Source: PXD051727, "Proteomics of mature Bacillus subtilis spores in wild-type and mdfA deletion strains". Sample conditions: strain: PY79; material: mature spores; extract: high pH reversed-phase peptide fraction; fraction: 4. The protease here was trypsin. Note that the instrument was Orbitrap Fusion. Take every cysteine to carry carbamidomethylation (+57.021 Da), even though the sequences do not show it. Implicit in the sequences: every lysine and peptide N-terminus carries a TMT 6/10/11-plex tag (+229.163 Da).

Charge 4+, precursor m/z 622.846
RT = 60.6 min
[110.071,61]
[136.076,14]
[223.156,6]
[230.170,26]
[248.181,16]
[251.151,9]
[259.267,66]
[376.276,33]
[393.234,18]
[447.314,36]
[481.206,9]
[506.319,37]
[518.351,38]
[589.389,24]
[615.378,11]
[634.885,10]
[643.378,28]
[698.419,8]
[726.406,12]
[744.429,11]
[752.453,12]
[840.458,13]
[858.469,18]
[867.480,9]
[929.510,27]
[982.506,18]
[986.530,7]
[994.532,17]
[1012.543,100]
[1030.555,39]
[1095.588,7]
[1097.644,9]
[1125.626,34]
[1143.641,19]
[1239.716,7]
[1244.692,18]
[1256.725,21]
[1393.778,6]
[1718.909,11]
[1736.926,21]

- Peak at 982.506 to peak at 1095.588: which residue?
  Delta = 113.082; match: leucine or isoleucine (L/I) (residue mass 113.084).

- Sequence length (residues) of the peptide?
  It contains 18 residues.

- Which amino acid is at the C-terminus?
  Lysine, K.

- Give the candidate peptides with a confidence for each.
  {"YIHTNATIIHIDDYAAAK": "99%"}

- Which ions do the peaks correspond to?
  b7-H2O: 1012.543
imm H: 110.071
b7: 1030.555
y3: 518.351
b2: 506.319
y2: 447.314
b8-H2O: 1125.626
y1: 376.276
b3: 643.378
b6: 929.510
cleaved tag: 230.170
y4: 589.389
b13: 1736.926
b9: 1256.725
b8: 1143.641
parent^2: 1244.692
y7: 982.506
b1: 393.234
b5: 858.469
imm Y: 136.076
b5-H2O: 840.458
y5: 752.453
b4: 744.429
b13-H2O: 1718.909
a3: 615.378
int(HIDD): 481.206
y6: 867.480
int(IH): 251.151
y8: 1095.588
int(IH-CO): 223.156
b10: 1393.778

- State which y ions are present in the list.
  y1, y2, y3, y4, y5, y6, y7 and y8.